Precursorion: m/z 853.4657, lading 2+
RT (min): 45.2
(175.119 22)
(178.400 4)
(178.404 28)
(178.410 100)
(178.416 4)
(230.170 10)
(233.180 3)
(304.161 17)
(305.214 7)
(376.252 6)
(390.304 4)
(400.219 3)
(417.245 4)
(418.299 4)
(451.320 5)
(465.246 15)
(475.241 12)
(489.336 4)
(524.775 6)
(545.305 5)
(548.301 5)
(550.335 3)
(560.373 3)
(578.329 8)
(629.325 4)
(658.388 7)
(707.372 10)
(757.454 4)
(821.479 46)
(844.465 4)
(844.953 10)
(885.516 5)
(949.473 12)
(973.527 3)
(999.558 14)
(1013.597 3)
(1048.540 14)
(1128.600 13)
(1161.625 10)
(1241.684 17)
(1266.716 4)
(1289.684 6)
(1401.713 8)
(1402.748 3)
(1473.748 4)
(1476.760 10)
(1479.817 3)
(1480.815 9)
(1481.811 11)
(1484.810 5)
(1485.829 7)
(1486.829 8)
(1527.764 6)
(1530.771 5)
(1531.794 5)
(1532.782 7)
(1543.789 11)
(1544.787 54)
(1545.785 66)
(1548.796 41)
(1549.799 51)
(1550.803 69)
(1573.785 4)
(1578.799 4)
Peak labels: 175.119 y1 | 304.161 y2 | 305.214 cleaved tag | 400.219 y3-NH3 | 417.245 y3 | 465.246 b1 | 545.305 y4 | 550.335 a2 | 578.329 b2 | 658.388 y5 | 707.372 b3 | 757.454 y6 | 844.465 precursor-H2O++ | 844.953 precursor-NH3++ | 885.516 y7 | 949.473 b5 | 999.558 y8 | 1048.540 b6 | 1128.600 y9 | 1161.625 b7 | 1241.684 y10 | 1289.684 b8
Match: [+304.2071]-C[+57.0215]IENQVLQLER
Chance of being right: 99%
PTMs: a TMTpro tag on the N-terminus and carbamidomethylation on C1; Precursor mass error: +0.9 ppm; Explained intensity: 24%; Bonds covered: 10 of 10; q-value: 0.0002; Protein match: Glutamine-dependent NAD(+) synthetase (NADSYN1, Q6IA69); Organism: Homo sapiens; Precursor neutral mass: 1704.917 Da

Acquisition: organism=Homo sapiens. Conditions of this sample: strain: HCT116; material: cell lysate; extract: soluble fraction after 48-58 °C heat gradient; multiplexed treatments: water control, O-acetyl-ADP-ribose, ADP-ribose, nicotinamide, NAD, AMP (1 mM each). Peptides were generated by digestion with trypsin. Mass spectrometer: Orbitrap Fusion Lumos. Fragmentation method: HCD.